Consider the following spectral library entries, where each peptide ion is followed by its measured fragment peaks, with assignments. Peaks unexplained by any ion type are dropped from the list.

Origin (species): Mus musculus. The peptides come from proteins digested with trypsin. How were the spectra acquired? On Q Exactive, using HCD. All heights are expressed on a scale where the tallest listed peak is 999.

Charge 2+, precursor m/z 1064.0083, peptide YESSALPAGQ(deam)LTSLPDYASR
228.097 56 int(SSA-H2O)
246.108 55 int(SSA)
293.112 93 b2
355.159 56 int(PAGQ(deam))
359.190 58 int(SSAL)
362.135 31 b3-H2O
380.144 57 b3
468.242 50 int(PAGQ(deam)L)
496.250 134 y4
520.202 48 b5-H2O
708.327 207 y6
738.864 51 y14++
908.447 59 y8
1009.489 120 y9
1122.574 61 y10
1308.639 118 y12
1379.668 45 y13
1458.712 39 y14-H2O
1476.729 999 y14
1589.804 48 y15
How sure: 0.98

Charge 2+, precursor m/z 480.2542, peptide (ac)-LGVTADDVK
72.081 510 Imm-V
74.061 95 Imm-T
84.081 333 Imm-K-NH3
86.097 999 Imm-L/I
88.039 73 Imm-D
128.107 986 a1
129.102 515 y1-H2O
130.086 132 y1-NH3
147.112 236 y1
173.092 100 int(TA)
185.128 207 a2
195.112 371 b2-H2O
201.123 71 int(VT)
213.123 836 b2
246.180 336 y2
258.144 73 int(GVT)
302.097 83 int(ADD)
312.191 59 b3
361.208 91 y3
395.228 56 b4-H2O
403.146 138 int(TADD)
413.236 55 b4
476.231 78 y4
547.271 203 y5
648.317 398 y6
747.384 105 y7
804.407 112 y8
How sure: 0.85